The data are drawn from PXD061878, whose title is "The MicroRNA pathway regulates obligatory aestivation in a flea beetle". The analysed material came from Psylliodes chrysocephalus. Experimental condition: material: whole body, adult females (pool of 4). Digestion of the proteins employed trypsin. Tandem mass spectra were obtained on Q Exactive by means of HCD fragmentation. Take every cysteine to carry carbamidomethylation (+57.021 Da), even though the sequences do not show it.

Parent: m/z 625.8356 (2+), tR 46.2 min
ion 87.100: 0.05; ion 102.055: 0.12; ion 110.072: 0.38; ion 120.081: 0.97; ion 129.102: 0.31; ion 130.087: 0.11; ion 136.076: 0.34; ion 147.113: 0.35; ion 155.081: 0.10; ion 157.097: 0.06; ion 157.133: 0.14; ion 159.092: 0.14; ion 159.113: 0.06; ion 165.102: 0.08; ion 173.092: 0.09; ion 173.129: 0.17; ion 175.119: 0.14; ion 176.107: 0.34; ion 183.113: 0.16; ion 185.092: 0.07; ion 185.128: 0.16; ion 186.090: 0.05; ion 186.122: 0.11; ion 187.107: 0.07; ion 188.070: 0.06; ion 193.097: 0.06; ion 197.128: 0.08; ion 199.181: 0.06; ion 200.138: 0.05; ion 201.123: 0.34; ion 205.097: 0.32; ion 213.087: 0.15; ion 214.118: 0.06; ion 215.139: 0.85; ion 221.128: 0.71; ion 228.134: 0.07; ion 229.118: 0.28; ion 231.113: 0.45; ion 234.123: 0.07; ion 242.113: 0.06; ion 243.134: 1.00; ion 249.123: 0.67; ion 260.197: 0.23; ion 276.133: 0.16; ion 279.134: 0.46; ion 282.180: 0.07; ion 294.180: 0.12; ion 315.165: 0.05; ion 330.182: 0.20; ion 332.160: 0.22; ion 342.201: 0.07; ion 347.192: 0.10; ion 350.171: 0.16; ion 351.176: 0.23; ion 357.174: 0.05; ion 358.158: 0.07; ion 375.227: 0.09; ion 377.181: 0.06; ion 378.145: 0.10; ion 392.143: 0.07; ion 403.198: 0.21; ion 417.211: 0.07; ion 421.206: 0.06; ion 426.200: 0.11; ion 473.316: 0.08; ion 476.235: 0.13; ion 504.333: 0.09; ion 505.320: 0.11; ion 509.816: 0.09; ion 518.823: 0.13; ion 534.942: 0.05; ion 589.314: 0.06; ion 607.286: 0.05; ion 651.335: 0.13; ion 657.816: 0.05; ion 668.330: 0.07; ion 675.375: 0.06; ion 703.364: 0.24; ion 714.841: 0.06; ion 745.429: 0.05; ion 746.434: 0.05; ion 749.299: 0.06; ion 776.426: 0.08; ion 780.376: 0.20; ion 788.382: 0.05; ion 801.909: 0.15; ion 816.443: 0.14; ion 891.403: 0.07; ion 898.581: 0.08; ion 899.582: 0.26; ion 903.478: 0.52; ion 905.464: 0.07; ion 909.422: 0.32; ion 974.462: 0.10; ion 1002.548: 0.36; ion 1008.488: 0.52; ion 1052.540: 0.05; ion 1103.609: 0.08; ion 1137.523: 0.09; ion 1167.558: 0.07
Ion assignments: 147.113 is y1, 347.192 is y3, 476.235 is y4, 589.314 is y5, 703.364 is y6, 816.443 is y7, 903.478 is y8, 1002.548 is y9, 249.123 is b2, 129.102 is y1-H2O, 130.087 is y1-NH3, 231.113 is b2-H2O, 330.182 is b3-H2O, 417.211 is b4-H2O, 221.128 is a2, 315.165 is internal SIN, 357.174 is internal NIE, 102.055 is imm. E, 120.081 is imm. F
ID: FTVSINIEAEK [confident, 99%]
Formula: C56H91N13O19; Precursor error: +1.0 ppm; Source protein: Inter-alpha-trypsin inhibitor heavy chain H4-like (PSYICH_LOCUS14615, A0A9P0D959); Protein positions: 171-181; Taxon: Psylliodes chrysocephalus; Residues whose order the peaks leave open: F1-T2, A9-E10
Another precursor seems to contribute: LEVEEFEDIK, charge 2, m/z 625.81; its peaks: 243.134 is b2, 260.197 is y2, 342.201 is b3, 375.227 is y3, 651.335 is y5, 780.376 is y6, 909.422 is y7, 1008.488 is y8, 1137.523 is y9